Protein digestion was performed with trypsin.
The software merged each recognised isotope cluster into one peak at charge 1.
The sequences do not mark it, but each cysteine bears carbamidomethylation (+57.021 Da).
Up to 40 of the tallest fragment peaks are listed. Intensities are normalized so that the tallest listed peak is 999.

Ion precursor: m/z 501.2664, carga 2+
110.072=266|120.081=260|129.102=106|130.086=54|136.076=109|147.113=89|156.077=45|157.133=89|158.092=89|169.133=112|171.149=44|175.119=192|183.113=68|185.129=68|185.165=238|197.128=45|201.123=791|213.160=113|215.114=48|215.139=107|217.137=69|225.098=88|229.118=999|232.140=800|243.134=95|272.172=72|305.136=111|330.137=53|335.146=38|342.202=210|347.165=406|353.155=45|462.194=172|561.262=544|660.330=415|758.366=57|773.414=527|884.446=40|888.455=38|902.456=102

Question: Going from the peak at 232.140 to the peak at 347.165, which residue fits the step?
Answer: Difference 115.025, in line with aspartate (D) (residue mass 115.027).

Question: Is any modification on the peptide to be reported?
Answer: No, there is none to report.

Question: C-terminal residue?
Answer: It is arginine (R).

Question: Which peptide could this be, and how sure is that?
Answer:
1) VELVVDDGR: very strong, 99%

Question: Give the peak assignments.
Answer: 158.092 [y1-17]; 175.119 [y1]; 185.165 [LV-28 internal]; 201.123 [a2]; 213.160 [LV internal]; 215.114 [y2-17]; 215.139 [EL-28 internal]; 229.118 [b2]; 232.140 [y2]; 243.134 [EL internal]; 330.137 [y3-17]; 342.202 [b3]; 347.165 [y3]; 462.194 [y4]; 561.262 [y5]; 660.330 [y6]; 773.414 [y7]; 884.446 [y8-18]; 902.456 [y8]